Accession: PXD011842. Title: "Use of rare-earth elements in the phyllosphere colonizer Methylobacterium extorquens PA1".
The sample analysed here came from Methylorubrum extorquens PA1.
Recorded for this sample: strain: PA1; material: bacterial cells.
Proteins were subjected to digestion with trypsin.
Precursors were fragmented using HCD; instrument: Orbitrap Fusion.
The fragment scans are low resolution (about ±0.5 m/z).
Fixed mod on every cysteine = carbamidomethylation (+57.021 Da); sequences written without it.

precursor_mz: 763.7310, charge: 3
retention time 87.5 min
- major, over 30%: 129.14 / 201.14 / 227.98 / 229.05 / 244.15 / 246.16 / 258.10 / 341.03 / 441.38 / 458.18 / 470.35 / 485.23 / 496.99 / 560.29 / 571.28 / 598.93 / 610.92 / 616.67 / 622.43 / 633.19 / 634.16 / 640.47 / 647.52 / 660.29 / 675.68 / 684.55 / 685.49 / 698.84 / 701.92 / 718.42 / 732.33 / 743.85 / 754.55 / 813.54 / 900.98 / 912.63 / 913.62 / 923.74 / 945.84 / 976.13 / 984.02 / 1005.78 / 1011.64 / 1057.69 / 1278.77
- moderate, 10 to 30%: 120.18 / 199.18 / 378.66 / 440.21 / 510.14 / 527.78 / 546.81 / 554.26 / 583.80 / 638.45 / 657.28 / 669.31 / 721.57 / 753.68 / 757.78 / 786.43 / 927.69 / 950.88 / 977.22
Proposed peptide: AKEELM[Oxidation]QFDGLVVEILPDAR (0.98)
Modifications: oxidation on M6 | Chemical formula: C101H165N25O33S | Error: -0.5 ppm | Share of listed intensity explained: 28% | Bonds covered: 6 of 19 | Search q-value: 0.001 | Protein: Translation initiation factor IF-1 (infA, A0A1S1P2X5) | Position in protein: 2-21 | Neutral mass: 2288.171 Da | Stretches of unproven order: A1-M6, Q7-L11, I15-D18, A19-R20
Fragment assignments:
- 120.18: imm(F)
- 246.16: y2
- 440.21: b4-H2O or y4-H2O
- 458.18: y4 or b4
- 571.28: y5 or b5
- 684.55: y6
- 685.49: y6 iso1
- 718.42: b6
- 757.78: precursor-H2O 3+
- 786.43: y14 2+
- 813.54: y7
- 912.63: y8
- 913.62: y8 iso1
- 1011.64: y9
- 1278.77: b11